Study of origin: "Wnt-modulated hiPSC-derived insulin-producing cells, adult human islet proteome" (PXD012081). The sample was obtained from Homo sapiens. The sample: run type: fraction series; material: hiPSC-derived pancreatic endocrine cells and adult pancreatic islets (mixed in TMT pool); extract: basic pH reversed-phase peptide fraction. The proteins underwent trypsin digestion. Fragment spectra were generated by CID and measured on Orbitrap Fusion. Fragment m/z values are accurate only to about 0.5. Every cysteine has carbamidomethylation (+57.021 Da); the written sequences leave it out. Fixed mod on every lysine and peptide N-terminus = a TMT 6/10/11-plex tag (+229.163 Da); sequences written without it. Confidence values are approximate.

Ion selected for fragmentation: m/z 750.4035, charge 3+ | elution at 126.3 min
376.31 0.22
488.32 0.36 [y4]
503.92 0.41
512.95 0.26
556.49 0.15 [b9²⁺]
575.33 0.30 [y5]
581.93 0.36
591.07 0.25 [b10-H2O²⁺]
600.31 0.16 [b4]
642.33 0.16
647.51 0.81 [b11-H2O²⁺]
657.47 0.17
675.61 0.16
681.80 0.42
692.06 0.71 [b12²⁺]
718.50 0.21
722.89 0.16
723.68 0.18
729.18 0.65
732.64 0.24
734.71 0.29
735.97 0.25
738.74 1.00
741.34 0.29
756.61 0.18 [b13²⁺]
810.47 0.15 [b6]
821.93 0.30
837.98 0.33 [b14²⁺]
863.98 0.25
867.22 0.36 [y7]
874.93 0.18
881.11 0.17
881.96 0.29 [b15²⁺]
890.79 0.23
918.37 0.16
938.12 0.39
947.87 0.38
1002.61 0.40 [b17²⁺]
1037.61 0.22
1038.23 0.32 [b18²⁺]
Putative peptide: PTTAPITISSLAEYSNQAR
P(correct): 90%
Mods: only the fixed ones
Calculated monoisotopic mass: 2248.1902 Da
Intensity explained: 38%
Bonds covered: 9 of 18
Source protein: Rho GTPase-activating protein 29 (ARHGAP29, Q52LW3)
Organism: Homo sapiens
Neutral mass: 2248.189 Da
Residues the ladder does not order: P1-A4, P5-I6, T7-S9, S10-A12, N16-Q17